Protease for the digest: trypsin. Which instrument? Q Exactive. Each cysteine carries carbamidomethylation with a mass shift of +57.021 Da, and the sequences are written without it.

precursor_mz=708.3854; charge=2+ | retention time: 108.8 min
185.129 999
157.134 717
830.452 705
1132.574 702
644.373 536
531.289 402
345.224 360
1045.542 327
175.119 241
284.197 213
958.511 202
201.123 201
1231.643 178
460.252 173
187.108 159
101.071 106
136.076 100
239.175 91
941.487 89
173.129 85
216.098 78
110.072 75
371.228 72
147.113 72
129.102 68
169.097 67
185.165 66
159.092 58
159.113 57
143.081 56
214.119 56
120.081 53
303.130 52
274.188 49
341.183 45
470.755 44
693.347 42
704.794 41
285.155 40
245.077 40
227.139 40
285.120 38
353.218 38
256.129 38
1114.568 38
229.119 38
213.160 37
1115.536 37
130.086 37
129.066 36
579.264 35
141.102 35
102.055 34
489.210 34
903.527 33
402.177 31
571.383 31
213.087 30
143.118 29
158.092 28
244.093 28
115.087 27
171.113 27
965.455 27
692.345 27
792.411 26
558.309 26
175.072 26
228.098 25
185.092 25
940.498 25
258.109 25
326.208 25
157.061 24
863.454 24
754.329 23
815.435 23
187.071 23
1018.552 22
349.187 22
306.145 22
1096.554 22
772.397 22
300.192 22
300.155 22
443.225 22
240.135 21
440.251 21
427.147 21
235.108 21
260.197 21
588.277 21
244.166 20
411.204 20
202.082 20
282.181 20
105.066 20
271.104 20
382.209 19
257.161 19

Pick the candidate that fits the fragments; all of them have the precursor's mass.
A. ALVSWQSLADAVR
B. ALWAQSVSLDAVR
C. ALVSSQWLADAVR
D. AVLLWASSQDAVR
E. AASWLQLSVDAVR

ALVSSQWLADAVR, labeled C.

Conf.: 99%
Annotated peaks: 101.071 Imm-Q, 143.118 internal AV-CO, 157.061 internal SS-H2O, 157.134 a2, 158.092 y1-NH3, 159.092 Imm-W, 159.113 internal VS-CO, 169.097 internal VS-H2O, 171.113 internal AV, 175.072 internal SS, 175.119 y1, 185.129 b2, 185.165 internal LV-CO, 187.071 internal AD, 187.108 internal VS, 213.160 internal LV, 216.098 internal SQ, 257.161 y2-NH3, 258.109 internal ADA, 274.188 y2, 282.181 internal LVS-H2O, 284.197 b3, 285.120 internal SSQ-H2O, 300.155 internal LAD, 300.192 internal LVS, 303.130 internal SSQ, 345.224 y3, 353.218 b4-H2O, 371.228 b4, 402.177 internal SQW, 440.251 b5-H2O, 443.225 y4-NH3, 460.252 y4, 470.755 y8-H2O++, 489.210 internal SSQW, 531.289 y5, 644.373 y6, 772.397 b7, 830.452 y7, 940.498 y8-H2O, 941.487 y8-NH3, 958.511 y8, 1045.542 y9, 1114.568 y10-H2O, 1132.574 y10, 1231.643 y11